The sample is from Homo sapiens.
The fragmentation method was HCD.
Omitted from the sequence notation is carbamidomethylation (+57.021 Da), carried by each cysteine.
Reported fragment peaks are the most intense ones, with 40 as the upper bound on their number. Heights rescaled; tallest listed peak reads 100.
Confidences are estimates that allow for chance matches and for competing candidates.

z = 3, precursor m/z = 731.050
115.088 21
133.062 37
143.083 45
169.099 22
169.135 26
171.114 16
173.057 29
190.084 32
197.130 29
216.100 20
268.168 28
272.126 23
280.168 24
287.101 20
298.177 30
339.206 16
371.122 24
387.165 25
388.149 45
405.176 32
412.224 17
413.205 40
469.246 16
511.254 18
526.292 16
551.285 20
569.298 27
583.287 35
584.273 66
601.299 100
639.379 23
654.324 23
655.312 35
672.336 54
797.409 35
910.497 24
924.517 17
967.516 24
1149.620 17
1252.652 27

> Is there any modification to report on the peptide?
No modifications to list.

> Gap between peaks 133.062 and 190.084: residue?
A difference of 57.022 is observed; it matches glycine (G), residue mass 57.021.

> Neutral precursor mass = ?
2190.128 Da; that is (m/z − 1.00728) times 3.

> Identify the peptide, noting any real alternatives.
{"AAEPTVDLLGLDGPAVAPVTNGN": "secure"}

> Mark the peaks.
133.062 = y1 +N | 190.084 = y2 +G | 405.176 = y4 +TN | 601.299 = y6 +PV | 672.336 = y7 +A | 143.083 = b2 +AA | 272.126 = b3 +E | 569.298 = b6 +PTV | 797.409 = b8 +DL | 910.497 = b9 +L | 967.516 = b10 +G | 1252.652 = b13 +LDG | 173.057 = y2-NH3 | 287.101 = y3-NH3 | 387.165 = y4-H2O | 388.149 = y4-NH3 | 583.287 = y6-H2O | 584.273 = y6-NH3 | 654.324 = y7-H2O | 655.312 = y7-NH3 | 551.285 = b6-H2O | 115.088 = a2 | 169.099 = int. PA | 169.135 = int. PV-CO | 171.114 = int. LG | 197.130 = int. PV | 216.100 = int. TN | 268.168 = int. PAV | 280.168 = int. PTV-H2O | 298.177 = int. PTV | 339.206 = int. PAVA | 412.224 = int. PVTN | 413.205 = int. PTVD | 469.246 = int. PVTNG | 526.292 = int. PTVDL | 639.379 = int. PTVDLL